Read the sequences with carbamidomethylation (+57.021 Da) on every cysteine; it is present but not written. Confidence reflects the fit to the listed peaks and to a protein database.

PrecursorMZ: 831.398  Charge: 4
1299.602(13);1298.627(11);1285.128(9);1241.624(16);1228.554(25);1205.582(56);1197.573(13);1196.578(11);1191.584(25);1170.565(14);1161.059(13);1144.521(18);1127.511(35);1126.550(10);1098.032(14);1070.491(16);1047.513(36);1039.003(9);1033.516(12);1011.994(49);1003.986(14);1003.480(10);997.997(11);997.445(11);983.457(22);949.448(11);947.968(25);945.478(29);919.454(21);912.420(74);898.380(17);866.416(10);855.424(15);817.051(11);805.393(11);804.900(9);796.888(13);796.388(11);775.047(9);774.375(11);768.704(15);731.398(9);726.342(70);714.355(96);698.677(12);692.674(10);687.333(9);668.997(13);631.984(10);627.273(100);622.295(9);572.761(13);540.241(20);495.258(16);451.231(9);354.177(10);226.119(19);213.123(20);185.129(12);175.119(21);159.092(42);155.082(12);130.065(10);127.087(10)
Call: QSQQGSRGQNRPGVQTQGQATGSAWVSSYDR as its M+1 isotope
Confidence: 0.90
PTMs: none; Monoisotopic mass: 3320.5631 Da; Explained intensity: 61%; Cleavages seen: 14 of 30; Protein's organism: Homo sapiens; Precursor neutral mass: 3321.563 Da (M+1 peak); Order not fixed by the main ion series: Q1-Q15, S28-D30
Peak assignments: 127.09 = internal-PG-CO; 155.08 = internal-PG; 159.09 = immonium W; 175.12 = y1; 540.24 = y4; 627.27 = y5; 698.68 = b20^3+; 726.34 = y6; 796.39 = b15-NH3^2+; 796.89 = b15-NH3^2+ isotope; 804.90 = b15^2+; 855.42 = b16^2+; 912.42 = y7; 919.45 = b17^2+; 947.97 = b18^2+; 983.46 = y8; 1003.48 = b19-NH3^2+; 1003.99 = b19-NH3^2+ isotope; 1011.99 = b19^2+; 1039.00 = b20-NH3^2+; 1047.51 = b20^2+; 1070.49 = y9; 1098.03 = b21^2+; 1126.55 = b22^2+; 1127.51 = y10; 1161.06 = b23-H2O^2+; 1196.58 = b24-H2O^2+; 1205.58 = b24^2+; 1228.55 = y11; 1298.63 = b25^2+; 1299.60 = y12

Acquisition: In terms of species, the sample is from Homo sapiens. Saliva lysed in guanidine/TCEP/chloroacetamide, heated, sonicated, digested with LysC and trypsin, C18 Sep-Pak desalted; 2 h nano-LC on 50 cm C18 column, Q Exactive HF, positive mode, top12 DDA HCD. Conditions of this sample: material: stimulated saliva; extract: LysC and trypsin digest; method: nano-LC C18 reversed phase, Q Exactive HF, top12 DDA HCD. Protease used: trypsin. Fragmentation method: HCD.